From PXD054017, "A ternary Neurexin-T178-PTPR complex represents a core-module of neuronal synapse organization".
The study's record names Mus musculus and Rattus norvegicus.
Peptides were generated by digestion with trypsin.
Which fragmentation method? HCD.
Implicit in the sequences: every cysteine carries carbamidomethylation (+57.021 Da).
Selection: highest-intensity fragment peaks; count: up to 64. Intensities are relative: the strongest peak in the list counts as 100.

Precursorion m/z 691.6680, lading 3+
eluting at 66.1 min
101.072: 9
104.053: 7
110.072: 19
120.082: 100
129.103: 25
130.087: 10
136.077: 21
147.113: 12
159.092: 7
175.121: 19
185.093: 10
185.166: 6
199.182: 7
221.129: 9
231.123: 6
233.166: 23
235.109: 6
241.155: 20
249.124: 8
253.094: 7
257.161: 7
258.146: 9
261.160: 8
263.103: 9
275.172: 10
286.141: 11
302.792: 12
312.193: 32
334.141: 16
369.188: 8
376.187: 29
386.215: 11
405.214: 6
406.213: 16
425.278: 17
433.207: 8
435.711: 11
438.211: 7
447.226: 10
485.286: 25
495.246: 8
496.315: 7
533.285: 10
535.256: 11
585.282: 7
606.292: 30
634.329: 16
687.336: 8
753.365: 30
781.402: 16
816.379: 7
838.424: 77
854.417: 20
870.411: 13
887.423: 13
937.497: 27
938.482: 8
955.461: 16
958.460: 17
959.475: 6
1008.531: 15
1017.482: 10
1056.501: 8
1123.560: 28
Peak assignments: 147.113 = y_1; 275.172 = y_2; 406.213 = y_3; 535.256 = y_4; 606.292 = y_5; 753.365 = y_6; 854.417 = y_7; 955.461 = y_8; 1056.501 = y_9; 438.211 = b_4; 585.282 = b_5; 870.411 = b_8; 435.711 = b_8(2+); 1017.482 = b_9; 129.103 = y_1-H2O; 130.087 = y_1-NH3; 257.161 = y_2-H2O; 258.146 = y_2-NH3; 369.188 = b_7-H2O(2+); 286.141 = int IGD; 376.187 = int DFI; 433.207 = int DFIG; 101.072 = immonium Q; 104.053 = immonium M; 110.072 = immonium H; 120.082 = immonium F
Proposed sequence: GKHDFIGDFTTTFAEMQK
Confidence: 99%
Alternatives: nothing close
Monoisotopic mass: 2071.9673 Da | Share of listed intensity explained: 44% | Cleavages seen: 12 of 17 | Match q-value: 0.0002 | Neutral mass: 2071.982 Da | Stretches of unproven order: G1-D4, I6-D8